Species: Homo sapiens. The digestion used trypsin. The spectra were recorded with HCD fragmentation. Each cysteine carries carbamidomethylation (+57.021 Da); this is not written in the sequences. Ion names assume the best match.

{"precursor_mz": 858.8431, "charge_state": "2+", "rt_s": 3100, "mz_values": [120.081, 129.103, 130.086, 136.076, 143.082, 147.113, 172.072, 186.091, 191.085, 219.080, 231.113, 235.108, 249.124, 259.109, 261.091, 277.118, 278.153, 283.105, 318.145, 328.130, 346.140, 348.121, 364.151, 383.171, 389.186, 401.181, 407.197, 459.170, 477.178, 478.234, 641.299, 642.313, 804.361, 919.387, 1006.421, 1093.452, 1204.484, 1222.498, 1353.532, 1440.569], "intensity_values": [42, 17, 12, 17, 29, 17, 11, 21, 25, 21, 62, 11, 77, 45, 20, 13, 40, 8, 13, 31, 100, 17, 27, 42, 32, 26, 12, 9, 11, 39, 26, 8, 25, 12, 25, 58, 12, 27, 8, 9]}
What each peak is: 147.113 = y1 +K, 278.153 = y2 +M, 407.197 = y3 +E, 478.234 = y4 +A, 641.299 = y5 +Y, 804.361 = y6 +Y, 919.387 = y7 +N[+0.9840], 1006.421 = y8 +S, 1093.452 = y9 +S, 1222.498 = y10 +E, 1353.532 = y11 +M, 1440.569 = y12 +S, 277.118 = b2 +EF, 364.151 = b3 +S, 129.103 = y1-18, 130.086 = y1-17, 389.186 = y3-18, 1204.484 = y10-18, 259.109 = b2-18, 346.140 = b3-18, 477.178 = b4-18, 249.124 = a2, 191.085 = internal SM-28, 219.080 = internal SM, 235.108 = internal FS, 261.091 = internal ME, 348.121 = internal SME, 120.081 = imm. F, 136.076 = imm. Y
Leading candidate: EFSMESSN[+0.9840]YYAEMK
Confidence in the match: very strong, 99%
Modified residues: deamidation on N8
Calculated mass: 1715.6695 Da
Precursor error: +1.3 ppm
Matched intensity: 75%
Protein's organism: Homo sapiens
Observed mass: 1715.672 Da
Order not shown by the fragments: E1-F2